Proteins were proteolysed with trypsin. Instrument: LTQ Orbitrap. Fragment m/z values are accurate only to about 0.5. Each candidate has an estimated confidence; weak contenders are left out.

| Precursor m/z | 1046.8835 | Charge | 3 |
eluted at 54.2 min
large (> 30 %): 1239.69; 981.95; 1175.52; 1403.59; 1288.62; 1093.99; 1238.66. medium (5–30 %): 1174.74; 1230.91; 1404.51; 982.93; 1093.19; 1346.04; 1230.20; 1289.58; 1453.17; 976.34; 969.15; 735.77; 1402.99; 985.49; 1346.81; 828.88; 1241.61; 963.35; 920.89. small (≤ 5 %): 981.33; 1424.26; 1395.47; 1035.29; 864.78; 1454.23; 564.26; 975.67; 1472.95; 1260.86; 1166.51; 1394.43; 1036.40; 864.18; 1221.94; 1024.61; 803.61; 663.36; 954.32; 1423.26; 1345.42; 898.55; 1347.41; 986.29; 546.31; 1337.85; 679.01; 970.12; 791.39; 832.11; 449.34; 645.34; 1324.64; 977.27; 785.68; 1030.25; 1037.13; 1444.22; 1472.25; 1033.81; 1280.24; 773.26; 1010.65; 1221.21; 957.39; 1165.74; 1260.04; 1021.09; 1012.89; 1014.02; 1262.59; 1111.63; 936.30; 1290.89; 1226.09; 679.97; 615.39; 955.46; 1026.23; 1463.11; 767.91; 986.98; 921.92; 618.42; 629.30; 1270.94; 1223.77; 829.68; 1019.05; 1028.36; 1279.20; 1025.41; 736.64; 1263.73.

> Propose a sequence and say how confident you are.
  YAVDDVQYTDEIASVLTSRNPSVLLTLR [confident, 99%]

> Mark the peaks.
* 449.34 = b4
* 546.31 = b5-18
* 564.26 = b5
* 645.34 = b6-18
* 663.36 = b6
* 679.01 = y12^2+
* 735.77 = y13^2+
* 791.39 = b7
* 864.18 = y16^2+
* 898.55 = y8
* 954.32 = b8
* 955.46 = b8 13C
* 969.15 = y26^3+
* 976.34 = y18-18^2+
* 1093.19 = y20^2+
* 1174.74 = y21^2+
* 1238.66 = y22^2+
* 1288.62 = y23^2+
* 1346.04 = y24^2+
* 1403.59 = y25^2+
* 1453.17 = y26^2+

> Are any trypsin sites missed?
Cleavage did not occur after R19; the total is 1.

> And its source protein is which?
Xaa-Pro dipeptidase (Pepd, Q11136), residues 121 to 148.